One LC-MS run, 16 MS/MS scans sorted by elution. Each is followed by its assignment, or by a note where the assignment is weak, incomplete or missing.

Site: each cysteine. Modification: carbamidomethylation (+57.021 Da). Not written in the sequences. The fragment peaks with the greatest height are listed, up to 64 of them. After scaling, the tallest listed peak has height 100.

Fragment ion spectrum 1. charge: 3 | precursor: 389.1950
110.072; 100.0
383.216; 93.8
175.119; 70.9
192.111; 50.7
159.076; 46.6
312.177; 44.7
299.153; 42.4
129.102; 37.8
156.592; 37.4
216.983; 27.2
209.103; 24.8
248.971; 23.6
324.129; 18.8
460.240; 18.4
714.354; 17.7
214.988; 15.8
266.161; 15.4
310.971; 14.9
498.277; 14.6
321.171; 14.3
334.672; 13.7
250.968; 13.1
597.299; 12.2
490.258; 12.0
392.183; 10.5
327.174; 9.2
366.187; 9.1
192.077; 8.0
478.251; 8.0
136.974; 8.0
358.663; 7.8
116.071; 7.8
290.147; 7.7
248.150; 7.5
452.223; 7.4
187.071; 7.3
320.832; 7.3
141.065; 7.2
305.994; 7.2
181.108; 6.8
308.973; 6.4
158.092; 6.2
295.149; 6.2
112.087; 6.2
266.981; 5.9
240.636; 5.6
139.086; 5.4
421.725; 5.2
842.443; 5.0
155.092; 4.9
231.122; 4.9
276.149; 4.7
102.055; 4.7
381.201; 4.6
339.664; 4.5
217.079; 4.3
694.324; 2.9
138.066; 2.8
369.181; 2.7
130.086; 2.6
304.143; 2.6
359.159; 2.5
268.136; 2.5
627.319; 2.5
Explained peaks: -
Top candidate: no peptide assigned

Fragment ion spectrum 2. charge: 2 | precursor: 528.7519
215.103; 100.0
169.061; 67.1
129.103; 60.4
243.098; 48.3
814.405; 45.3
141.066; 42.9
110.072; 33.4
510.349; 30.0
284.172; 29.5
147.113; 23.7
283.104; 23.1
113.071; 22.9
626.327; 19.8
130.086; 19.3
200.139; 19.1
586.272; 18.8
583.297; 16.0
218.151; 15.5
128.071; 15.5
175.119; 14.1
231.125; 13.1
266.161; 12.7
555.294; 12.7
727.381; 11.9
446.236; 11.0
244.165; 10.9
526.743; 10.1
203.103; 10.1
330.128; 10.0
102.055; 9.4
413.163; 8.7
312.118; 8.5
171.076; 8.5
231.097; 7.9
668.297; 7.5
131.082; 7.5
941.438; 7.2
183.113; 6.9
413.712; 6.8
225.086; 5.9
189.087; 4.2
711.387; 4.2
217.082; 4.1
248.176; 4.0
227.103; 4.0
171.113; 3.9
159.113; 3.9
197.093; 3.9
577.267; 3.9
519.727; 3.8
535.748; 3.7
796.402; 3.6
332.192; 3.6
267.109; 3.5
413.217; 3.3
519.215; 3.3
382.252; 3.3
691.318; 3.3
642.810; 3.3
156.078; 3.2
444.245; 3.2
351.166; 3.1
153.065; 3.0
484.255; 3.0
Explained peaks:
  147.113 y1 +K
  284.172 y2 +H
  413.217 y3 +E
  484.255 y4 +A
  555.294 y5 +A
  626.327 y6 +A
  727.381 y7 +T
  814.405 y8 +S
  243.098 b2 +(+26.02)-SE
  330.128 b3 +S
  129.103 y1-H2O
  130.086 y1-NH3
  266.161 y2-H2O
  796.402 y8-H2O
  225.086 b2-H2O
  312.118 b3-H2O
  413.163 b4-H2O
  215.103 a2
  171.076 int. ST-H2O
  189.087 int. ST
  217.082 int. ES
  267.109 int. EH
  102.055 Imm-E
  110.072 Imm-H
Top candidate: (+26.02)-SESTAAAEHK
Assignment confidence: 80%

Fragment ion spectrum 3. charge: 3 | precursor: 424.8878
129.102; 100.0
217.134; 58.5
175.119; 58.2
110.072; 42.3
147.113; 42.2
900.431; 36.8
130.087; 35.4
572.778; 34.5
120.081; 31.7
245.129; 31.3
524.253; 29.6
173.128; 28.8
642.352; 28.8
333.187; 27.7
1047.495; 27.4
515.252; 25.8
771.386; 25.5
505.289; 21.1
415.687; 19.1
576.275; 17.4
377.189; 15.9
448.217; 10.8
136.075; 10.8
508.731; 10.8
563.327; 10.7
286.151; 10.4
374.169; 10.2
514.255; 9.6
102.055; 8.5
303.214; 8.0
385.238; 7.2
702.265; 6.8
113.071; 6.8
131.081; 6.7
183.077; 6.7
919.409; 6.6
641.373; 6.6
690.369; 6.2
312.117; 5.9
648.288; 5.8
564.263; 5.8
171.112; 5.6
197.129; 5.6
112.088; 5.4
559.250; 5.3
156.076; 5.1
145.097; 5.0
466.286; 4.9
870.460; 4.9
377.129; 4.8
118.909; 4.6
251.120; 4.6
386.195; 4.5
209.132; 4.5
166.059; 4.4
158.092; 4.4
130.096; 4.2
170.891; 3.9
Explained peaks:
  147.113 y1 +K
  303.214 y2 +R
  505.289 y3 +W(+15.99)
  642.352 y4 +H
  771.386 y5 +E
  386.195 y5++
  900.431 y6 +E
  1047.495 y7 +F
  524.253 y7++
  572.778 y8++ +P
  129.102 y1-H2O
  130.087 y1-NH3
  377.189 y5-H2O++
  515.252 y7-H2O++
  564.263 y8-NH3++
  209.132 b2-NH3
  217.134 int. PF-CO
  245.129 int. PF
  374.169 int. PFE
  102.055 Imm-E
  110.072 Imm-H
  112.088 Imm-R-NH3
  120.081 Imm-F
Top candidate: KPFEEHW(+15.99)RK
Assignment confidence: 75%

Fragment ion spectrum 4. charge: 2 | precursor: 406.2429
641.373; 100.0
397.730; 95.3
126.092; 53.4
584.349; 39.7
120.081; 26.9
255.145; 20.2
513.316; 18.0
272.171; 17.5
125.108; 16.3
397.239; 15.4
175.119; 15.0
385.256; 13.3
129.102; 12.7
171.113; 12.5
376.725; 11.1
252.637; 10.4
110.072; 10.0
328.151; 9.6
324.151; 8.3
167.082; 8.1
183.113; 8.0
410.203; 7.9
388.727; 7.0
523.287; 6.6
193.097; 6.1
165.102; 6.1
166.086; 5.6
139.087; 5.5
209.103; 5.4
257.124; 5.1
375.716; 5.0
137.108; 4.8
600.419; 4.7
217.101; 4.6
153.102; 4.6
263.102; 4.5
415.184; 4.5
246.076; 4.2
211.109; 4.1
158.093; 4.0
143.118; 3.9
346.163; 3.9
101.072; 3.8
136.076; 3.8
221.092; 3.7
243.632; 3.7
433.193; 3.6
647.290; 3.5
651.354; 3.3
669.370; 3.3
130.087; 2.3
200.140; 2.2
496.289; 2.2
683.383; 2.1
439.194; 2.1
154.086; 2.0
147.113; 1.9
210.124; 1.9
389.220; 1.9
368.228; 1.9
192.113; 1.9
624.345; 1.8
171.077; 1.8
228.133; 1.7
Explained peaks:
  175.119 y1 +R
  272.171 y2 +P
  385.256 y3 +L
  513.316 y4 +Q
  584.349 y5 +A
  641.373 y6 +G
  171.113 b1 +(+42.01)-K
  228.133 b2 +G
  158.093 y1-NH3
  255.145 y2-NH3
  368.228 y3-NH3
  496.289 y4-NH3
  624.345 y6-NH3
  210.124 b2-H2O
  211.109 b2-NH3
  410.203 b4-NH3
  523.287 b5-NH3
  143.118 a1
  200.140 a2
  397.239 precursor-H2O++
  397.730 precursor-NH3++
  257.124 int. GAQ
  101.072 Imm-Q
Top candidate: (+42.01)-KGAQLPR
Assignment confidence: 90%

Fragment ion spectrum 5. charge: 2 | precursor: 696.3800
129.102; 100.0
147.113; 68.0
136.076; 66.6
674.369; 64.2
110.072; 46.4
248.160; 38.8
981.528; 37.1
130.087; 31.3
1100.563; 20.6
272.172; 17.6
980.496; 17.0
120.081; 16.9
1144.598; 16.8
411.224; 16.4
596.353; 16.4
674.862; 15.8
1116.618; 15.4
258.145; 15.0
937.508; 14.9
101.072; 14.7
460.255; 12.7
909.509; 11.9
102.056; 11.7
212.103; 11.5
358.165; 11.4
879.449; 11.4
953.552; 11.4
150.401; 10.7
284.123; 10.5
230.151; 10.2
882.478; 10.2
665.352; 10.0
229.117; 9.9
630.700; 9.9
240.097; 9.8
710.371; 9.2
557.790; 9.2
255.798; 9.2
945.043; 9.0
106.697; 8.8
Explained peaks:
  147.113 y1 +K
  248.160 y2 +T
  411.224 y3 +Y
  358.165 b3 +(+26.02)-TET
  882.478 b8
  981.528 b9 +V
  1144.598 b10 +Y
  129.102 y1-H2O
  130.087 y1-NH3
  230.151 y2-H2O
  229.117 a2
  258.145 int. ASV
  102.056 Imm-E
  136.076 Imm-Y
Top candidate: (+26.02)-TETIRPASVYTK
Assignment confidence: 40%

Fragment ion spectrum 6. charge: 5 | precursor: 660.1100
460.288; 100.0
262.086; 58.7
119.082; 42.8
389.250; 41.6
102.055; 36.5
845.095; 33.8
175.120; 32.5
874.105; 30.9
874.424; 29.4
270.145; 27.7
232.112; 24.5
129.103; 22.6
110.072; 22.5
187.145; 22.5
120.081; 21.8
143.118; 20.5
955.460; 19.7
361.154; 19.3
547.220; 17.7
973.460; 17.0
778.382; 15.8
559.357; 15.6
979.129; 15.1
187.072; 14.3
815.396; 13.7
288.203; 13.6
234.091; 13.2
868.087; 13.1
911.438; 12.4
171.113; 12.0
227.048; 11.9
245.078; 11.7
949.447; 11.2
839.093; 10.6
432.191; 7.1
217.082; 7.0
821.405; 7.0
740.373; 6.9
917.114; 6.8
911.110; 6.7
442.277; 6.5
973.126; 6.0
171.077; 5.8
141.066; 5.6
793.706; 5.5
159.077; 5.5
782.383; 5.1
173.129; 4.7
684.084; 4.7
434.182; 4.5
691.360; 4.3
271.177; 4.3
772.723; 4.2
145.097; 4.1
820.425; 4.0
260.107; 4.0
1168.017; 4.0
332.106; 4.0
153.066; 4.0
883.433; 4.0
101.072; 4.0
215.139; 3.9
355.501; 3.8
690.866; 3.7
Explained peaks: -
Top candidate: no reliable match

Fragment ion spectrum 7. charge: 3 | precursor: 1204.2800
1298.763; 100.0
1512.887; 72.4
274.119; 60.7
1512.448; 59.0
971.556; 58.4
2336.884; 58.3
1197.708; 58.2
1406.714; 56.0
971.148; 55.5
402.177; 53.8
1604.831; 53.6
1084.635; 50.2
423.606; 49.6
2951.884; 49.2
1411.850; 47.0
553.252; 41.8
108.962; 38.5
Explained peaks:
  971.556 y8
  1084.635 y9 +L
  1197.708 y10 +L
  1298.763 y11 +T
  1411.850 y12 +L
  1512.887 y13 +T
  274.119 b2 +LC
  402.177 b3 +Q
Top candidate: LCQPEGIHICDGTEAENTATLTLLEQQGLIRK at M+2
Assignment confidence: 70%
Also possible: LCQPEGIHICDGTEAEN(+0.98)TATLTLLEQQGLIRK at M+1 [15%]

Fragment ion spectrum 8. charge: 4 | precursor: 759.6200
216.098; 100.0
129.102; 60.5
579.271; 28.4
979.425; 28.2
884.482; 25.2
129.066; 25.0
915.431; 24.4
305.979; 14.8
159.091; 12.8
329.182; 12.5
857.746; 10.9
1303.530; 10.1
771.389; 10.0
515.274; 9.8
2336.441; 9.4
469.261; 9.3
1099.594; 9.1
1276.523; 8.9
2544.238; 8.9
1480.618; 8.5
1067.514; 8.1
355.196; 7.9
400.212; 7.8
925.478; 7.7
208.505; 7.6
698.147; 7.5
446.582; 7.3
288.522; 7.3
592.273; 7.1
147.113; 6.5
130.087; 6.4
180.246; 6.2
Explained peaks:
  579.271 y4
  979.425 y8
  216.098 b2 +TN
  329.182 b3 +L
  400.212 b4 +A
  1099.594 b10
  515.274 y4-CH4SO
  915.431 y8-CH4SO
  159.091 Imm-W
Top candidate: TNLAMMRPALPGWKVECVGDDIAWM(+15.99)R at M+2
Assignment confidence: 50%
Also possible: TNLAMMRPALPGWKVECVGDDIAW(+15.99)MR at M+2 [10%]

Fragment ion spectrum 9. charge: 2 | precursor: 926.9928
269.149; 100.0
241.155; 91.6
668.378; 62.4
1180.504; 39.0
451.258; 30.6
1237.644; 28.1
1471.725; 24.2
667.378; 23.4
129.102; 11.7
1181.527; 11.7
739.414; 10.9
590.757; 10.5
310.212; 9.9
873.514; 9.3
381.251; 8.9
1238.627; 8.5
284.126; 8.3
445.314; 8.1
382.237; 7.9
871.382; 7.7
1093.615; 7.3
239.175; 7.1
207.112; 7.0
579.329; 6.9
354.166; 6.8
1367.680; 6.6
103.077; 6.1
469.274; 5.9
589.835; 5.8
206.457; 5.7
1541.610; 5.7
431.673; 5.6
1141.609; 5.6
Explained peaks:
  445.314 y4
  873.514 y9
  1093.615 y11 +GY
  1237.644 y13 +GS
  1471.725 y15 +SF
  269.149 b2 +(+26.02)-EI
  382.237 b3 +I
  469.274 b4 +S
  129.102 y1-H2O
  1367.680 y14-NH3
  451.258 b4-H2O
  241.155 a2
Top candidate: (+26.02)-EIISFGSGYGGNSLLGKK
Assignment confidence: 40%

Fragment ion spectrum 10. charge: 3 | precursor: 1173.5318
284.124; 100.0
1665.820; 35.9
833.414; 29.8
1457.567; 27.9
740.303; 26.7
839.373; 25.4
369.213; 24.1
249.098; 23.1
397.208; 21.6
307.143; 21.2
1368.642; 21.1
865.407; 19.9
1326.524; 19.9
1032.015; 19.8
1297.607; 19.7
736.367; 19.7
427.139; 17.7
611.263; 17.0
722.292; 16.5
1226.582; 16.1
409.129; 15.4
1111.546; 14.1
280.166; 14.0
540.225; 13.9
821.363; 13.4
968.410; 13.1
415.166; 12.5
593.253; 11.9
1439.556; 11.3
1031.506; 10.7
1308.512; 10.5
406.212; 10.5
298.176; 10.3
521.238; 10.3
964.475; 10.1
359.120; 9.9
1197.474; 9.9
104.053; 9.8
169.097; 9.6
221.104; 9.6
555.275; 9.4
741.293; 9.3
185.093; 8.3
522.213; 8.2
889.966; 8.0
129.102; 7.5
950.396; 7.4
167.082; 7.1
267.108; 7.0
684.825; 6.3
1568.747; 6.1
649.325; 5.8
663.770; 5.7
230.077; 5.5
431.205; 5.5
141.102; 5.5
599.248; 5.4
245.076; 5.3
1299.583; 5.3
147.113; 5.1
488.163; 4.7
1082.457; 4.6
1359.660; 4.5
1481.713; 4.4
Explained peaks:
  147.113 y1 +K
  307.143 y2 +C
  406.212 y3 +V
  521.238 y4 +D
  649.325 y5 +K
  736.367 y6 +S
  865.407 y7 +E
  964.475 y8 +V
  1111.546 y9 +F
  1226.582 y10 +D
  1297.607 y11 +A
  1368.642 y12 +A
  684.825 y12++
  1481.713 y13 +L
  1568.747 y14 +S
  1665.820 y15 +P
  833.414 y15++
  889.966 y16++ +L
  1031.506 y19++ +PAD
  267.108 b2 +(+42.01)-SH
  427.139 b3 +C
  540.225 b4 +I
  611.263 b5 +A
  740.303 b6 +E
  839.373 b7 +V
  968.410 b8 +E
  1082.457 b9 +N
  1197.474 b10 +D
  599.248 b10++
  1326.524 b11 +E
  663.770 b11++
  1457.567 b12 +M
  129.102 y1-H2O
  249.098 b2-H2O
  409.129 b3-H2O
  522.213 b4-H2O
  593.253 b5-H2O
  722.292 b6-H2O
  821.363 b7-H2O
  950.396 b8-H2O
  1308.512 b11-H2O
  1439.556 b12-H2O
  141.102 int. PA-CO
  167.082 int. PS-H2O
  169.097 int. PA
  185.093 int. PS
  230.077 int. ND
  245.076 int. DE
  280.166 int. LPS-H2O
  284.124 int. PAD
  298.176 int. LPS
  359.120 int. END
  369.213 int. PSLA
  397.208 int. PADL
  415.166 int. MPAD
  488.163 int. ENDE
  555.275 int. PSLAAD
  104.053 Imm-M
  1032.015 y19++ 13C
Top candidate: (+42.01)-SHCIAEVENDEMPADLPSLAADFVESKDVCK
Assignment confidence: 90%

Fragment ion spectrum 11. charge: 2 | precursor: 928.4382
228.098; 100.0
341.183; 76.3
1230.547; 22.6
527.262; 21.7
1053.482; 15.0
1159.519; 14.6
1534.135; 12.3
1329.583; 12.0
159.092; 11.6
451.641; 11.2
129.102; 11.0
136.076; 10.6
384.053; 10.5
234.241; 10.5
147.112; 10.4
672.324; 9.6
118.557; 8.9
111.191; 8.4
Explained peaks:
  147.112 y1 +K
  1159.519 y10
  1230.547 y11 +A
  228.098 b2 +(+26.02)-SN
  341.183 b3 +I
  527.262 b4 +W
  129.102 y1-H2O
  136.076 Imm-Y
  159.092 Imm-W
Top candidate: (+26.02)-SNIWVAGDAACFYDIK
Assignment confidence: 40%

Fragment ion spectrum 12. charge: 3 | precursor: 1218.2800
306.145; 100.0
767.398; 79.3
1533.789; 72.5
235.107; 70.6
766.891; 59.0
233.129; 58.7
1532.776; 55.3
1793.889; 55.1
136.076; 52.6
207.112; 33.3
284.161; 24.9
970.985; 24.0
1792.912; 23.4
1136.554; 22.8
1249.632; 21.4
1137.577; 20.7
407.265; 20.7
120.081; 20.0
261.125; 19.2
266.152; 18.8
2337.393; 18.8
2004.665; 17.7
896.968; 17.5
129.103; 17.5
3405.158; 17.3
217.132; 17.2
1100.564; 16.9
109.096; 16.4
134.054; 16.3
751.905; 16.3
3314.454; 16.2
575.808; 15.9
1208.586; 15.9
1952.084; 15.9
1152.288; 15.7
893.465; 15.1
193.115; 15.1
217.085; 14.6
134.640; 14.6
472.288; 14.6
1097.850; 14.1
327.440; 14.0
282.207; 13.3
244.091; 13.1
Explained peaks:
  407.265 y3 +FLK
  893.465 y7
  1136.554 y9 +NE
  1249.632 y10 +L
  1532.776 y13 +PSV
  766.891 y13++
  1792.912 y15 +PY
  896.968 y15++
  235.107 b2 +SF
  306.145 b3 +A
  129.103 y1-H2O
  207.112 a2
  233.129 int. PY-CO
  244.091 int. DQ
  261.125 int. PY
  284.161 int. PSV
  120.081 Imm-F
  136.076 Imm-Y
  767.398 y13++ 13C
  1533.789 y13 13C
Top candidate: SFAVGMFKGQLTTDQVFPYPSVLNEEQTQFLK at M+3
Assignment confidence: 70%
Also possible: SFAVGMFKGQLTTDQ(+0.98)VFPYPSVLNEEQTQFLK at M+2 [10%]; SFAVGMFKGQ(+0.98)LTTDQVFPYPSVLNEEQTQFLK at M+2 [10%]

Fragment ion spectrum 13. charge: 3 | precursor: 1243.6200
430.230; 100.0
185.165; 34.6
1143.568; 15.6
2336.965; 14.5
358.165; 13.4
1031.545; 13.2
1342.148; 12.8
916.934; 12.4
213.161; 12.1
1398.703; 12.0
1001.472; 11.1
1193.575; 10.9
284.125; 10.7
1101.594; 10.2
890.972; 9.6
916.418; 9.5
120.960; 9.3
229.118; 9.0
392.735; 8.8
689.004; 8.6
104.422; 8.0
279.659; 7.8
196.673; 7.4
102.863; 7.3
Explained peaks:
  430.230 y4
  916.418 y17++
  1001.472 y19++ +GI
  1143.568 y22++ +GNL
  1398.703 y27++
  213.161 b2 +LV
  185.165 a2
  229.118 int. DL
  284.125 int. PGE
Top candidate: LVSDDLDSSLANLVGNLGIGNGTTKNDVNWSQPGEK at M+1
Assignment confidence: 50%

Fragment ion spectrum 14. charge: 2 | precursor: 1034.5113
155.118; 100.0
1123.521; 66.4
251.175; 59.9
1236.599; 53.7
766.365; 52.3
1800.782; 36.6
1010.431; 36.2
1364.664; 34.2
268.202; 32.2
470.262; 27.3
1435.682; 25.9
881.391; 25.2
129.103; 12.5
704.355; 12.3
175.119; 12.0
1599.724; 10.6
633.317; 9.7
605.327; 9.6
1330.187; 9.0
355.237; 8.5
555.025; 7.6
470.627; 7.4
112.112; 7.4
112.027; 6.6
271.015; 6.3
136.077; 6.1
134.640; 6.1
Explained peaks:
  175.119 y1 +R
  766.365 y6
  881.391 y7 +D
  1010.431 y8 +E
  1123.521 y9 +L
  1236.599 y10 +L
  1364.664 y11 +Q
  1435.682 y12 +A
  268.202 b2 +(+26.02)-IK
  355.237 b3 +S
  470.262 b4 +D
  633.317 b5 +Y
  704.355 b6 +A
  251.175 b2-NH3
  112.112 a1
  605.327 a5
  136.077 Imm-Y
Top candidate: (+26.02)-IKSDYAQLLEDMQNAFR
Assignment confidence: 85%

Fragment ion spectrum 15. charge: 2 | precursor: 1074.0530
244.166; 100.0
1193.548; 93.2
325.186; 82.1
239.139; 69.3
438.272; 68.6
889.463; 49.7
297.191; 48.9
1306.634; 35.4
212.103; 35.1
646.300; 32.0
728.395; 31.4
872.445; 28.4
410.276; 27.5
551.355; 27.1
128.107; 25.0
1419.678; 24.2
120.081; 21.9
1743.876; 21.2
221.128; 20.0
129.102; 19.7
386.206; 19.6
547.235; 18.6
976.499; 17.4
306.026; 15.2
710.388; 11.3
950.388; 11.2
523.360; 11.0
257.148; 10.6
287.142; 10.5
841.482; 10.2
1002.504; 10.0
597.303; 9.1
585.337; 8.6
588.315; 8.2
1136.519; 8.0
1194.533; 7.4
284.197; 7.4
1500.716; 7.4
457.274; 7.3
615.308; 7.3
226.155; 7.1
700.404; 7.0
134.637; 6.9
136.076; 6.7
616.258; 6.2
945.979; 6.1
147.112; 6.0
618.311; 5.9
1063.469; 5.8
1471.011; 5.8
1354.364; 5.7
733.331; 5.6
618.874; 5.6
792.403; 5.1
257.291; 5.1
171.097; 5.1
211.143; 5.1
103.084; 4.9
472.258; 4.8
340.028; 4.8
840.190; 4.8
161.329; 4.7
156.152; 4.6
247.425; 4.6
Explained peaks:
  147.112 y1 +K
  244.166 y2 +P
  457.274 y4 +NV
  588.315 y5 +M
  792.403 y7 +GF
  889.463 y8 +P
  976.499 y9 +S
  1136.519 y10 +C
  1193.548 y11 +G
  1306.634 y12 +I
  1743.876 y17
  872.445 y17++
  945.979 y18++ +F
  257.148 b2 +(+42.01)-LT
  615.308 b6
  728.395 b7 +L
  841.482 b8 +L
  129.102 y1-H2O
  226.155 y2-H2O
  239.139 b2-H2O
  386.206 b3-H2O
  597.303 b6-H2O
  710.388 b7-H2O
  128.107 a1
  700.404 a7
  212.103 int. PGG
  284.197 int. GLL
  325.186 int. PGGL
  438.272 int. PGGLL
  547.235 int. PGFMN
  551.355 int. PGGLLI
  646.300 int. PGFMNV
  120.081 Imm-F
Top candidate: (+42.01)-LTFPGGLLIGCSPGFMNVPK
Assignment confidence: 70%

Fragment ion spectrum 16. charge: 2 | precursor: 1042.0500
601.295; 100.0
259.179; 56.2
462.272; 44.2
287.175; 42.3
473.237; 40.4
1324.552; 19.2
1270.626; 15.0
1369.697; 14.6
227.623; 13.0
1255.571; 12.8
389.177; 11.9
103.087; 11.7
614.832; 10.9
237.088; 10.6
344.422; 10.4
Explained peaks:
  462.272 y4
  1270.626 y11
  1369.697 y12 +V
  287.175 b2 +(+26.02)-LF
  473.237 b4 +AD
  601.295 b6 +AG
  259.179 a2
Top candidate: (+26.02)-LFADAGLVCITSFISPFAK
Assignment confidence: 40%

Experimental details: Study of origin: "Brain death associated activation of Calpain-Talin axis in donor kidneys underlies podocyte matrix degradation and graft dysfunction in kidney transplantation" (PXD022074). The material is from Homo sapiens. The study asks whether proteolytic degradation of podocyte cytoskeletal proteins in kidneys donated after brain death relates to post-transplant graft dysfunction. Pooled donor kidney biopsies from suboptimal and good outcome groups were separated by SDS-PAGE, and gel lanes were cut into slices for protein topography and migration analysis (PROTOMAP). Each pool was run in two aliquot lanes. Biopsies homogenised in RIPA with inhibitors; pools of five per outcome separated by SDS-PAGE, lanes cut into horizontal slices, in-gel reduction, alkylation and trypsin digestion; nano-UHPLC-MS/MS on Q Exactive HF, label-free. The sample: run type: fraction series; material: kidney cortex biopsy, pooled; fraction: gel slice 11. For digestion, trypsin was used. Recorded on Q Exactive HF.